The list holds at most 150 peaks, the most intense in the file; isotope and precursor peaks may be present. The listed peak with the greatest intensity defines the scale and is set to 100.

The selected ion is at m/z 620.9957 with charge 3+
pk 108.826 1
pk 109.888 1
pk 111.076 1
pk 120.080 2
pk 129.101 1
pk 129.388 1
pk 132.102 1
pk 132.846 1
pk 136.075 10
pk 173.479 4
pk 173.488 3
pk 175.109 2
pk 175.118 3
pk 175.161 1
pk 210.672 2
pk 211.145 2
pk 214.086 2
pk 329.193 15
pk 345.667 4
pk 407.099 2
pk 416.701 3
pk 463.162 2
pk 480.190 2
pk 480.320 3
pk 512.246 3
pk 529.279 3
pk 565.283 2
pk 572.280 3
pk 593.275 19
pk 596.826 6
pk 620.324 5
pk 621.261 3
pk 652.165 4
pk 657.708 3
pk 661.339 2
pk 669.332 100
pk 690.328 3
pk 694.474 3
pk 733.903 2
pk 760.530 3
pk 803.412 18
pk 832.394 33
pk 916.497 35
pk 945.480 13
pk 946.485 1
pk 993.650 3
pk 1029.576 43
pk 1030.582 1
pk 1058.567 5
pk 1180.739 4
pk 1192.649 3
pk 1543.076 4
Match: FM(ox)ANIPLLLYPQDGPR [99%]
Mods: oxidation on M2
Bond coverage: 10 of 15
From protein: Prosaposin (PSAP, P07602)
Protein positions: 171-186
Species: Homo sapiens
Order not shown by the fragments: F1-N4, Q12-D13, G14-P15
Explained peaks: 120.080 is imm(F) | 136.075 is imm(Y) | 175.118 is y(1) | 211.145 is IP internal | 329.193 is y(3) | 416.701 is y(7)(2+) | 463.162 is b(4)-17 | 480.190 is b(4) | 529.279 is b(5)-64 | 565.283 is a(5) | 572.280 is y(5) | 593.275 is b(5) | 669.332 is y(6) | 690.328 is b(6) | 803.412 is b(7) | 832.394 is y(7) | 916.497 is b(8) | 945.480 is y(8) | 946.485 is y(8) 13C | 1029.576 is b(9) | 1030.582 is b(9) 13C | 1058.567 is y(9) | 1192.649 is b(10)

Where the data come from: Organism of origin: Homo sapiens. Experimental condition: run type: fraction series; strain: SK-N-MC expressing HLA-A*02:01; material: cells; health: Ewing sarcoma; treatment: untreated; extract: HLA class I peptides (bb7.2 immunoprecipitation); fraction: 3. No digest: the peptides were measured without adding a protease. Which instrument? Orbitrap Fusion.